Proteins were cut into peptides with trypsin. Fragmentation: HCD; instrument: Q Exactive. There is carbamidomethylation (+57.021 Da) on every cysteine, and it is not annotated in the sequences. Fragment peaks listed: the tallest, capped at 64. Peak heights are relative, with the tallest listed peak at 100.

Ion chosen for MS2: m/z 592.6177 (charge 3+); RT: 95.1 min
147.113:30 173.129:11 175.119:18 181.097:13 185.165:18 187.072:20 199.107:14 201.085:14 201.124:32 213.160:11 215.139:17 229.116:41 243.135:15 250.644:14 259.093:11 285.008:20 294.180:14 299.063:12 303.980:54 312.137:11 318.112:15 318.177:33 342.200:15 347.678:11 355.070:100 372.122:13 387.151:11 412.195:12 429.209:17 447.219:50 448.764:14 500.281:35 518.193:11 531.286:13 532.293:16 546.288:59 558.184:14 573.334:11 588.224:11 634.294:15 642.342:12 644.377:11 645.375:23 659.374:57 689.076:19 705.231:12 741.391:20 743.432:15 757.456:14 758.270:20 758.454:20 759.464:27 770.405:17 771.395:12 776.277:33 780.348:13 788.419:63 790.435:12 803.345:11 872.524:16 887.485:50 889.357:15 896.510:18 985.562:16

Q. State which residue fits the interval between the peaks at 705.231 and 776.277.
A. The separation is 71.046, consistent with alanine (A) at residue mass 71.037.

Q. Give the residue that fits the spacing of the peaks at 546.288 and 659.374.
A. For a gap of 113.086, the match is leucine or isoleucine (L/I), with residue mass 113.084.

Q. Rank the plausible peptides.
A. EEMGEEAIVELVENGK
Probability: 99%

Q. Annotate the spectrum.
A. y1 = 147.113, y3 = 318.177, y4 = 447.219, y5 = 546.288, y6 = 659.374, y7 = 788.419, y8 = 887.485, b2 = 259.093, b6 = 705.231, b7 = 776.277, b8 = 889.357, y4-H2O = 429.209, y6-NH3 = 642.342, y7-H2O = 770.405, y7-NH3 = 771.395, b3-H2O = 372.122, b5-H2O = 558.184, b7-H2O = 758.270, internal EMG = 318.112, internal IVE = 342.200, internal GEEA = 387.151

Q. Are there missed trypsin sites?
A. Missed cleavages: none.

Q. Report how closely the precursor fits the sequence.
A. theoretical_mz=592.6171; error=+1.0 ppm.